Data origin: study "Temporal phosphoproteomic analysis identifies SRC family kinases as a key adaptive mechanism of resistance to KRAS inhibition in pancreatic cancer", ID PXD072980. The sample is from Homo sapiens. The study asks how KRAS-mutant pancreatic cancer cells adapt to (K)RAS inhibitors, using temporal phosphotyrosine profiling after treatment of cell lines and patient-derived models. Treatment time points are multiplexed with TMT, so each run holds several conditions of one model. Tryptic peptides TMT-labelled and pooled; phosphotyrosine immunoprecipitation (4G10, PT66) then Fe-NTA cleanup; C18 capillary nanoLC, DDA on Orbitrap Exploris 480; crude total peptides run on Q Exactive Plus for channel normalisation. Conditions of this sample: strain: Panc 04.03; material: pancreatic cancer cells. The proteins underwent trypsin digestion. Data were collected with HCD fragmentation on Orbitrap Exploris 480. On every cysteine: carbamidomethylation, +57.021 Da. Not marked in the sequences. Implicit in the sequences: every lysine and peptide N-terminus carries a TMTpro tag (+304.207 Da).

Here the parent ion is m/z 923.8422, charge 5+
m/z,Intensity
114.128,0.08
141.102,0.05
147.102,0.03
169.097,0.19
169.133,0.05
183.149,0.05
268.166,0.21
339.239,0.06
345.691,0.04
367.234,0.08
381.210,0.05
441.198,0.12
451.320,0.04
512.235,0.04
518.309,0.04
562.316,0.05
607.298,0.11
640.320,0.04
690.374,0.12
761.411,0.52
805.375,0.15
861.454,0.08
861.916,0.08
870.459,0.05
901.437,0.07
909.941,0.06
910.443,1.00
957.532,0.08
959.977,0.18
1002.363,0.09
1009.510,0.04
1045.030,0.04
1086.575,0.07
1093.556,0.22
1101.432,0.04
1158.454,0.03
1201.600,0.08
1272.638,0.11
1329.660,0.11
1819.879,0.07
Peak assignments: [(141.102, "AP-CO internal"), (169.097, "AP internal"), (268.166, "APV internal"), (367.234, "VPAV internal"), (441.198, "PVED internal"), (451.320, "y1"), (512.235, "PVEDA internal"), (518.309, "y6^2"), (562.316, "b2"), (607.298, "y12^3"), (640.320, "y13^3"), (690.374, "b3"), (761.411, "b4"), (805.375, "y10^2"), (861.916, "y11^2"), (901.437, "y12-H2O^2"), (910.443, "y12^2"), (957.532, "b6"), (959.977, "y13^2"), (1009.510, "y14^2"), (1045.030, "y15^2"), (1086.575, "b7"), (1093.556, "y16^2"), (1201.600, "b8"), (1272.638, "b9"), (1329.660, "b10"), (1819.879, "y12")]
Best match: QEQAPVEDAGPTGANEDDSDVPAVVPLSEY(ph)DAVEREK, very likely, 90%
Chemical formula: C181[13C]14H307N46[15N]4O76P | Monoisotopic mass: 4614.1784 Da | Matched intensity: 84% | Bond coverage: 17 of 36 | From protein: A-kinase anchor protein 12 (AKAP12, Q02952) | Residues: 823-859 | Species: Homo sapiens | Observed mass: 4614.175 Da